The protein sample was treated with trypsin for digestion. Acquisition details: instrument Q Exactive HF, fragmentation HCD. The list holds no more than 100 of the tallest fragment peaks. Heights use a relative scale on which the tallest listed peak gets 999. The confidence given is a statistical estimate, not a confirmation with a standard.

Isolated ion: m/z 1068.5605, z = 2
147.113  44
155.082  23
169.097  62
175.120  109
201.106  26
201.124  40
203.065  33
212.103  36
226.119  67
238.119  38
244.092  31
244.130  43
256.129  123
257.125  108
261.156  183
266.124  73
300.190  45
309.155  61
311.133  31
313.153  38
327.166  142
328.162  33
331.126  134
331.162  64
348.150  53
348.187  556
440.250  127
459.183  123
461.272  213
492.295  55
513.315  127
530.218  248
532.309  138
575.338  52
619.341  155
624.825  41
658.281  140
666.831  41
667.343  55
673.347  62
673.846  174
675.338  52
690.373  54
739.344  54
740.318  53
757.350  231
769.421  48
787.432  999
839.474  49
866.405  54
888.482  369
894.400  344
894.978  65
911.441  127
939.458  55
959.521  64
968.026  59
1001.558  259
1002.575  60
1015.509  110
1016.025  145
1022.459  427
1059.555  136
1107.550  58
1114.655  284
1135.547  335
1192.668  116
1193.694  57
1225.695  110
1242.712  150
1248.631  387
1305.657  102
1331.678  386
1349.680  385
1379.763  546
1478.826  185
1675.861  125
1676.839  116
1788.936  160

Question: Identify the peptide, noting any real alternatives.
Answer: SDQQAQVHQLLTPASAISNK
Chance of being right: 99%

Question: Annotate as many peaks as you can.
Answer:
m/z 147.113: y1
m/z 261.156: y2
m/z 348.187: y3
m/z 461.272: y4
m/z 532.309: y5
m/z 619.341: y6
m/z 690.373: y7
m/z 787.432: y8
m/z 888.482: y9
m/z 1001.558: y10
m/z 1114.655: y11
m/z 1242.712: y12
m/z 1379.763: y13
m/z 1478.826: y14
m/z 839.474: y16^2+
m/z 203.065: b2
m/z 331.126: b3
m/z 459.183: b4
m/z 530.218: b5
m/z 658.281: b6
m/z 757.350: b7
m/z 894.400: b8
m/z 1022.459: b9
m/z 1135.547: b10
m/z 1248.631: b11
m/z 624.825: b11^2+
m/z 1349.680: b12
m/z 675.338: b12^2+
m/z 1675.861: b16
m/z 1788.936: b17
m/z 894.978: b17^2+
m/z 244.130: y2-NH3
m/z 331.162: y3-NH3
m/z 673.347: y7-NH3
m/z 769.421: y8-H2O
m/z 1225.695: y12-NH3
m/z 1016.025: y19-H2O^2+
m/z 739.344: b7-H2O
m/z 740.318: b7-NH3
m/z 1331.678: b12-H2O
m/z 666.831: b12-NH3^2+
m/z 1107.550: a10
m/z 1059.555: prec-H2O^2+
m/z 169.097: internal-PA
m/z 201.124: internal-IS
m/z 238.119: internal-PAS-H2O
m/z 244.092: internal-DQ
m/z 256.129: internal-PAS
m/z 257.125: internal-QQ
m/z 266.124: internal-HQ
m/z 327.166: internal-PASA
m/z 328.162: internal-QQA
m/z 440.250: internal-PASAI
m/z 492.295: internal-HQLL

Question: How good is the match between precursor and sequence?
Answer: Referenced to the computed m/z of 1068.5558, the error is +4.4 ppm.

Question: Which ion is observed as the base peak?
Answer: The peak at m/z 787.432 is assigned to y8, which represents the last 8 residues (PASAISNK), charge 1+.